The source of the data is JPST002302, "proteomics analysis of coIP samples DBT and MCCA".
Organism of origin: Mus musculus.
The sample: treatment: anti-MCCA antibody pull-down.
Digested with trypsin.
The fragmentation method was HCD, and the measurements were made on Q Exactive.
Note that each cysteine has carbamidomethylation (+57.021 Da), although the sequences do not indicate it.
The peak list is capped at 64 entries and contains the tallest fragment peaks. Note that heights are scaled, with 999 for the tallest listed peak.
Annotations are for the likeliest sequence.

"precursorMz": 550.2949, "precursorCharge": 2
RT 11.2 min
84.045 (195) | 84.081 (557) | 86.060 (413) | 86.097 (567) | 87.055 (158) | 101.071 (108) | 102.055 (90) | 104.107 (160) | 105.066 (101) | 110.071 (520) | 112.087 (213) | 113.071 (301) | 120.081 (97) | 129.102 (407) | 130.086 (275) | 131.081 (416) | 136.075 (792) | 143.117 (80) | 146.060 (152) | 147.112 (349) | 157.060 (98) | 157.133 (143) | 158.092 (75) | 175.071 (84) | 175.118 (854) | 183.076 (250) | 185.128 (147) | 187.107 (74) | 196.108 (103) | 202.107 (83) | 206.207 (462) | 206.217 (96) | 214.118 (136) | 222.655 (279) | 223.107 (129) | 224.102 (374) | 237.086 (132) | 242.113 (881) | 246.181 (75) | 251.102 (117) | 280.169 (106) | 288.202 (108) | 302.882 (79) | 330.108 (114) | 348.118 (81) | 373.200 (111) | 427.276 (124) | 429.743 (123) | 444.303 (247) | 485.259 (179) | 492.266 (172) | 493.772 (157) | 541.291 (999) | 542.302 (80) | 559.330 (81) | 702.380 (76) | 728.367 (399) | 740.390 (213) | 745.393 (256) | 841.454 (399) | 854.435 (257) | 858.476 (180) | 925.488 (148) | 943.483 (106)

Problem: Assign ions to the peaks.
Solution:
| m/z | ion |
|---|---|
| 175.118 | y1 |
| 444.303 | y3 |
| 559.330 | y4 |
| 280.169 | y4++ |
| 745.393 | y6 |
| 373.200 | y6++ |
| 858.476 | y7 |
| 429.743 | y7++ |
| 493.772 | y8++ |
| 242.113 | b2 |
| 158.092 | y1-NH3 |
| 427.276 | y3-NH3 |
| 542.302 | y4-NH3 |
| 728.367 | y6-NH3 |
| 841.454 | y7-NH3 |
| 485.259 | y8-NH3++ |
| 224.102 | b2-H2O |
| 86.060 | a1 |
| 214.118 | a2 |
| 541.291 | precursor-H2O++ |
| 84.045 | immonium E-H2O |
| 86.097 | immonium L/I |
| 101.071 | immonium Q |
| 102.055 | immonium E |
| 112.087 | immonium R-NH3 |

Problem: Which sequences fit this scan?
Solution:
- [Acetyl]-AQLGEDIRR | good

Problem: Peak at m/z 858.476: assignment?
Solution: The signal at m/z 858.476 is annotated y7: the last 7 residues (LGEDIRR), charge 1+.